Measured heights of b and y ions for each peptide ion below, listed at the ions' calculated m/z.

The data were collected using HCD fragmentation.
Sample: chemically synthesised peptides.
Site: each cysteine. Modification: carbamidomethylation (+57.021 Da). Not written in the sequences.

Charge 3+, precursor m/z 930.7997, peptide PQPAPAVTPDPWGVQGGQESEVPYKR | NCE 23
175.119 3 "y1"
226.119 100 "b2"
303.214 1 "y2"
323.171 2 "b3"
394.208 31 "b4"
439.740 1 "y7++"
466.277 1 "y3"
491.261 1 "b5"
504.261 1 "y8++"
562.298 1 "b6"
563.330 11 "y4"
568.291 1 "y9++"
596.801 1 "y10++"
625.312 2 "y11++"
661.367 8 "b7"
662.398 4 "y5"
689.341 2 "y12++"
738.876 1 "y13++"
762.414 4 "b8"
767.386 2 "y14++"
791.441 1 "y6"
860.426 1 "y15++"
878.473 2 "y7"
908.952 20 "y16++"
966.466 1 "y17++"
974.494 5 "b10"
1007.516 1 "y8"
1014.992 9 "y18++"
1065.516 9 "y19++"
1071.547 1 "b11"
1115.050 3 "y20++"
1135.574 1 "y9"
1150.569 1 "y21++"
1192.596 1 "y10"
1199.095 32 "y22++"
1234.614 2 "y23++"
1249.617 3 "y11"
1257.626 1 "b12"
1283.140 55 "y24++"
1314.648 1 "b13"
1377.676 2 "y12"
1413.716 1 "b14"
1533.766 1 "y14"
1541.775 1 "b15"
1816.898 2 "y16"

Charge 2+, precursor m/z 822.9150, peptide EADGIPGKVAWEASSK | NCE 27
147.113 2 "y1"
201.087 1 "b2"
234.145 3 "y2"
316.114 2 "b3"
321.177 4 "y3"
373.135 16 "b4"
392.214 4 "y4"
486.219 11 "b5"
521.257 3 "y5"
531.783 1 "y10++"
580.309 33 "y11++"
636.851 1 "y12++"
665.362 10 "y13++"
707.336 4 "y6"
722.875 5 "y14++"
758.394 3 "y15++"
778.373 6 "y7"
867.457 1 "b9"
877.441 5 "y8"
938.494 2 "b10"
1005.536 1 "y9"
1062.558 4 "y10"
1124.573 1 "b11"
1159.611 100 "y11"
1253.616 2 "b12"
1272.695 1 "y12"
1329.716 1 "y13"
1411.685 1 "b14"
1444.743 1 "y14"

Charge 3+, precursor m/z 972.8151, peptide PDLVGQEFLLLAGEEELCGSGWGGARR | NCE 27
175.119 16 "y1"
213.087 67 "b2"
326.171 100 "b3"
425.239 32 "b4"
482.261 4 "b5"
532.246 2 "y10++"
588.788 2 "y11++"
610.320 5 "b6"
717.831 5 "y13++"
739.362 6 "b7"
810.863 6 "y15++"
846.381 15 "y16++"
886.430 3 "b8"
902.923 21 "y17++"
959.465 12 "y18++"
999.515 7 "b9"
1016.007 10 "y19++"
1089.542 20 "y20++"
1112.599 12 "b10"
1154.063 19 "y21++"
1218.092 7 "y22++"
1225.683 4 "b11"
1246.603 65 "y23++"
1296.137 16 "y24++"
1352.679 6 "y25++"
1410.193 4 "y26++"

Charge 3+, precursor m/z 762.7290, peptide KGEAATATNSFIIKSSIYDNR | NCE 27
175.119 55 "y1"
289.162 98 "y2"
315.166 11 "b3"
457.241 18 "b5"
491.751 20 "y8++"
548.293 12 "y9++"
567.252 27 "y4"
604.835 11 "y10++"
629.325 12 "b7"
680.336 19 "y5"
721.886 20 "y12++"
730.373 58 "b8"
760.409 14 "b15++"
767.368 47 "y6"
854.400 100 "y7"
915.473 24 "y16++"
931.448 22 "b10"
950.992 16 "y17++"
982.495 65 "y8"
986.510 19 "y18++"
999.513 36 "b19++"
1078.516 34 "b11"
1079.542 52 "y20++"
1095.579 35 "y9"
1191.600 32 "b12"
1304.684 16 "b13"

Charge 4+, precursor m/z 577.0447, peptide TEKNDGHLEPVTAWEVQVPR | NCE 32
175.119 11 "y1"
231.098 9 "b2"
272.172 39 "y2"
299.687 11 "y5++"
371.240 38 "y3"
391.675 4 "b7++"
457.248 4 "y7++"
499.299 91 "y4"
512.738 19 "b9++"
561.265 14 "b10++"
588.262 3 "b5"
598.367 100 "y5"
610.799 21 "b11++"
661.323 21 "b12++"
696.841 57 "b13++"
727.410 57 "y6"
735.375 5 "y19+++"
782.343 5 "b7"
789.881 22 "b14++"
854.402 19 "b15++"
895.427 8 "b8"
913.489 13 "y7"
984.526 4 "y8"
1024.469 23 "b9"
1220.591 3 "b11"
1392.675 6 "b13"

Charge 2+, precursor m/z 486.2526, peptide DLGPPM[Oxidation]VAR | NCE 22
175.119 2 "y1"
229.118 23 "b2"
246.156 2 "y2"
286.140 9 "b3"
295.160 2 "y5++"
343.686 59 "y6++"
345.224 2 "y3"
372.197 100 "y7++"
383.193 2 "b4"
428.739 4 "y8++"
492.260 1 "y4"
589.313 17 "y5"
627.281 1 "b6"
686.365 16 "y6"
726.349 1 "b7"
743.387 44 "y7"
797.386 1 "b8"

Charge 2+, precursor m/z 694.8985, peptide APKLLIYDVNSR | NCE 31
169.097 22 "b2"
175.119 10 "y1"
262.151 4 "y2"
297.192 29 "b3"
376.194 5 "y3"
410.276 56 "b4"
475.262 28 "y4"
523.360 34 "b5"
590.289 20 "y5"
607.843 2 "b11++"
610.854 23 "y10++"
636.444 21 "b6"
659.380 26 "y11++"
753.353 74 "y6"
799.508 4 "b7"
866.437 82 "y7"
914.535 2 "b8"
979.521 100 "y8"
1092.605 65 "y9"
1220.700 20 "y10"
1317.753 1 "y11"

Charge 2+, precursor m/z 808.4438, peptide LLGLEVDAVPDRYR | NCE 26
175.119 16 "y1"
227.175 8 "b2"
284.197 15 "b3"
338.182 9 "y2"
397.281 8 "b4"
438.738 100 "y7++"
494.283 72 "y3"
496.251 9 "y8++"
526.324 13 "b5"
545.786 36 "y9++"
609.310 3 "y4"
625.392 9 "b6"
666.849 6 "y11++"
695.360 37 "y12++"
706.363 26 "y5"
740.419 62 "b7"
751.902 10 "y13++"
811.456 12 "b8"
876.469 80 "y7"
910.524 19 "b9"
1090.564 5 "y9"
1122.604 10 "b11"
1219.607 4 "y10"
1278.705 3 "b12"
1441.769 7 "b13"

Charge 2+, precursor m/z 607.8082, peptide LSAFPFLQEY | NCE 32
182.081 100 "y1"
201.123 20 "b2"
272.160 28 "b3"
311.124 11 "y2"
419.229 14 "b4"
439.182 15 "y3"
516.282 17 "b5"
552.266 7 "y4"
663.350 28 "b6"
776.434 6 "b7"
796.388 38 "y6"
904.493 10 "b8"
943.456 7 "y7"

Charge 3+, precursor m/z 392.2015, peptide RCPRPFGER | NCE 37
175.119 100 "y1"
285.650 12 "b4++"
303.156 5 "y5++"
304.162 8 "y2"
317.139 43 "b2"
361.183 26 "y3"
414.192 8 "b3"
429.733 18 "y7++"
436.221 5 "b7++"
500.743 6 "b8++"
508.251 33 "y4"
509.748 15 "y8++"
605.304 52 "y5"